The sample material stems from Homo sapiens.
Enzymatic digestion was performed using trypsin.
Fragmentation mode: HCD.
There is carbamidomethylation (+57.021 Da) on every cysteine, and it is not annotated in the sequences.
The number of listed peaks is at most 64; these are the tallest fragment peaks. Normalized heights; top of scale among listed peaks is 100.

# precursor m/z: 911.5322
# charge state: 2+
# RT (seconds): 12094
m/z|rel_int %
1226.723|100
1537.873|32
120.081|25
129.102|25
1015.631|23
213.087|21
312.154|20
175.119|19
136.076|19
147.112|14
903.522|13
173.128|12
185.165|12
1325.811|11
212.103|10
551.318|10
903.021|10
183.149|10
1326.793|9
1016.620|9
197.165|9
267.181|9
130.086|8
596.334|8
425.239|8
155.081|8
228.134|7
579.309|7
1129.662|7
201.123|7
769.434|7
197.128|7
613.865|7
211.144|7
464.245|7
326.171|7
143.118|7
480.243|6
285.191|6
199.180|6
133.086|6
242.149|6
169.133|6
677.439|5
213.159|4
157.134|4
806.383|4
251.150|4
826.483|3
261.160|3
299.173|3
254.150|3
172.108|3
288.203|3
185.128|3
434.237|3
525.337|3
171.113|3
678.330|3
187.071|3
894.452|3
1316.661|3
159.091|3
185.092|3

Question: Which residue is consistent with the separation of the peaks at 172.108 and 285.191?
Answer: For a gap of 113.083, the match is leucine or isoleucine (L/I), with residue mass 113.084.

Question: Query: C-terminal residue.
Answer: It is arginine (R).

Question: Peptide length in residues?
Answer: The peptide is 15 residues long.

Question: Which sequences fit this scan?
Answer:
  [Carbamyl]-KLPDVPNPLQILYIR [0.99]

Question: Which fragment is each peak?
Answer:
  175.119 y(1)
  288.203 y(2)
  677.439 y(5)
  1015.631 y(8)
  1129.662 y(9)
  1226.723 y(10)
  613.865 y(10)++
  1537.873 y(13)
  769.434 y(13)++
  172.108 b(1)
  285.191 b(2)
  596.334 b(5)
  434.237 y(3)-NH3
  267.181 b(2)-H2O
  480.243 b(4)-NH3
  579.309 b(5)-NH3
  903.021 precursor-NH3++
  169.133 VP-CO internal
  183.149 LP-CO internal
  185.092 PD-CO internal
  197.128 VP internal
  211.144 LP internal
  212.103 PN internal
  213.087 PD internal
  242.149 LQ internal
  312.154 PDV internal
  326.171 LPD internal
  425.239 LPDV internal
  136.076 imm. Y
  903.522 precursor-NH3++ 13C

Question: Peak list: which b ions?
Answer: b1, b2 and b5.

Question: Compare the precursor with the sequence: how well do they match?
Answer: The m/z calculates to 911.5329, so the error is -0.8 ppm.

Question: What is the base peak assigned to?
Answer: The ion y(10) gives the peak at m/z 1226.723; it corresponds to the last 10 residues (PNPLQILYIR), charge 1+.